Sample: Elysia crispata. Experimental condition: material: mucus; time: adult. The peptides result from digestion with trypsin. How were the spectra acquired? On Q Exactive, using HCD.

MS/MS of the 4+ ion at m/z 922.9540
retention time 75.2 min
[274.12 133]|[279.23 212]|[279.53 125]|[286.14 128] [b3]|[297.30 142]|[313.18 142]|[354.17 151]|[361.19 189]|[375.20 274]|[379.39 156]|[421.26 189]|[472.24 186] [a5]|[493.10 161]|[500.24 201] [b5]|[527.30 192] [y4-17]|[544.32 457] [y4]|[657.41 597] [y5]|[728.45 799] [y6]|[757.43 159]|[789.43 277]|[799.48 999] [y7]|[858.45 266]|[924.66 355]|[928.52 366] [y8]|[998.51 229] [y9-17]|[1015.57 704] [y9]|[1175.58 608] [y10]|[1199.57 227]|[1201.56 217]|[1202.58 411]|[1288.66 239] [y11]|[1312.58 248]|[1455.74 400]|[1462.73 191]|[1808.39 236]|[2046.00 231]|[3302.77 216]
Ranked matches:
- LGDDVDLEQVASETHGHVGADLAALC(cam)SEAALQQIR - good
PTMs: carbamidomethylation on C26
Molecular formula: C154H250N46O57S
Theoretical neutral mass: 3687.7799 Da
Precursor mass error: +1.9 ppm
Bond coverage: 10 of 34
From protein: vesicle-fusing ATPase (RRG08_019365, A0AAE0XTY4)
Residues: 390-424
Organism: Elysia crispata
Observed mass: 3687.787 Da